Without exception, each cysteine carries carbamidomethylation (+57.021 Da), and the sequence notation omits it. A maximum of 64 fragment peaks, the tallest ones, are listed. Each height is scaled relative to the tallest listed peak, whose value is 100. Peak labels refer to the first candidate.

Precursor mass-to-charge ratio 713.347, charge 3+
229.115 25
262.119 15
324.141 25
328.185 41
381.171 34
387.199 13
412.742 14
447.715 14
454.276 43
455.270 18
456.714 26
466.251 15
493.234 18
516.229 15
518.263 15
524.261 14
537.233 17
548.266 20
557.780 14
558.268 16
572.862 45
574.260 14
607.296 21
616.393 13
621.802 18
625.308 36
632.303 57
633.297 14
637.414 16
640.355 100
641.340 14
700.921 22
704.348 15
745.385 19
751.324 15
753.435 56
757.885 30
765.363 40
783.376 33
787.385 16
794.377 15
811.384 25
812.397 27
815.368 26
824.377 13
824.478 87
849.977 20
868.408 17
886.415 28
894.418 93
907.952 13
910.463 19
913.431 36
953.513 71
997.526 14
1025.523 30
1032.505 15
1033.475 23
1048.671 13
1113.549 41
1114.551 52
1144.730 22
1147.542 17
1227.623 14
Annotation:
324.141: b2+
387.199: WSL internal
412.742: y7++
447.715: b7-H2O++
454.276: y4+
456.714: b7++
524.261: b4+
548.266: y9-H2O++
607.296: b5-H2O+
625.308: b5+
640.355: y5+
753.435: y6+
811.384: b6+
824.478: y7+
894.418: b7-H2O+
907.952: y15++
953.513: y8+
997.526: a8+
1025.523: b8+
1113.549: y9+
1114.551: y9+ isotope
Likeliest peptide: HWSLTWTLCEALWGHLK (confidence 0.90)
Mods: only the fixed ones
Theoretical neutral mass: 2137.0568 Da
Share of listed intensity explained: 47%
Bond coverage: 11 of 16
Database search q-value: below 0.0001
Protein: Nuclear pore complex protein Nup98-Nup96 (NUP98, P52948)
Position in protein: 1268-1284
Protein's organism: Homo sapiens
Measured neutral mass: 2137.019 Da
Residues whose order the peaks leave open: H1-W2, S3-L4, G14-K17

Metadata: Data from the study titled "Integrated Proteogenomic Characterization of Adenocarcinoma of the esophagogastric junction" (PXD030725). The biological material was derived from Homo sapiens. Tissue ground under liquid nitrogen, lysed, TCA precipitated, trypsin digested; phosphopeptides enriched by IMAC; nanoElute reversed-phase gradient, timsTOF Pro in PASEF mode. Conditions of this sample: material: esophagogastric junction tissue. The digest was prepared with trypsin.